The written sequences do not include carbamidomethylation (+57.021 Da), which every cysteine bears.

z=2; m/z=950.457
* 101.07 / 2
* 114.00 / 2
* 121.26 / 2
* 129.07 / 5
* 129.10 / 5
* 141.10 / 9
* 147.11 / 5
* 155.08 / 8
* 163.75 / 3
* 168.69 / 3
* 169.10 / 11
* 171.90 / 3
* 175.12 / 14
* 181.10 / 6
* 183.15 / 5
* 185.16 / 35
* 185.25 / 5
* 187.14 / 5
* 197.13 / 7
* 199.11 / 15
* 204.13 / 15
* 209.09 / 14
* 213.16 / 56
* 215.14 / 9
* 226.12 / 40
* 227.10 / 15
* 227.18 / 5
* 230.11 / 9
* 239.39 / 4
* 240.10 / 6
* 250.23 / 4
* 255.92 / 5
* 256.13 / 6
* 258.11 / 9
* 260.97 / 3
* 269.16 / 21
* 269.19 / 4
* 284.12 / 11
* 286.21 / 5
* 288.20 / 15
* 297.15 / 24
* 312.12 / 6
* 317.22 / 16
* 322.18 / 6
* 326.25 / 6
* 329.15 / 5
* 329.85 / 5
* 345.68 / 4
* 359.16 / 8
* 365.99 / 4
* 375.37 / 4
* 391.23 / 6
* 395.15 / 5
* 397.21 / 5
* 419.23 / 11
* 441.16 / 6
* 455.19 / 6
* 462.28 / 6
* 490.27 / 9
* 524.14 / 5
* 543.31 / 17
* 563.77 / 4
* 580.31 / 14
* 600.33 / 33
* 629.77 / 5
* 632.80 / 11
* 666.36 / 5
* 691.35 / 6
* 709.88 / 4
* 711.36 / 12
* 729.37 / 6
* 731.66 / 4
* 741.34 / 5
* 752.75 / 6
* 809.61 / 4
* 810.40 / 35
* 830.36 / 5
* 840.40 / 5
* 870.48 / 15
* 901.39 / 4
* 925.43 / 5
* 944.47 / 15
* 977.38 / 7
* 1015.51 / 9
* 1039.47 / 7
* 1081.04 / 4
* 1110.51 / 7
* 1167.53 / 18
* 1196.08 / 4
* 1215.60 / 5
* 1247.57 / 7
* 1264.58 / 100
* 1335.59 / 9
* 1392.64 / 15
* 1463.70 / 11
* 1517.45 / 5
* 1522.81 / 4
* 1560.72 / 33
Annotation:
- 175.12: y1 +R
- 288.20: y2 +I
- 580.31: y4 +YE
- 810.40: y6 +TE
- 925.43: y7 +D
- 1039.47: y8 +N
- 1110.51: y9 +A
- 1167.53: y10 +G
- 1264.58: y11 +P
- 632.80: y11^2+
- 1392.64: y13 +GA
- 1560.72: y15 +PA
- 227.10: b2 +EP
- 691.35: y5-18
- 209.09: b2-18
- 322.18: b3-18
- 419.23: b4-18
- 490.27: b5-18
- 199.11: a2
- 226.12: int PAG
- 297.15: int PAGA
- 455.19: int PGAND
Match: EPIPAGAPGANDTEYEIR [very high, 99%]
PTMs: none
Chemical formula: C82H126N22O30
Calculated monoisotopic mass: 1898.9010 Da
Matched intensity: 41%
Measured neutral mass: 1898.899 Da
Stretches of unproven order: E1-P2, P4-A5, G6-A7, T13-E14, Y15-E16

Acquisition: The sample: run type: standard. Acquired with HCD fragmentation. Material: synthetic peptides.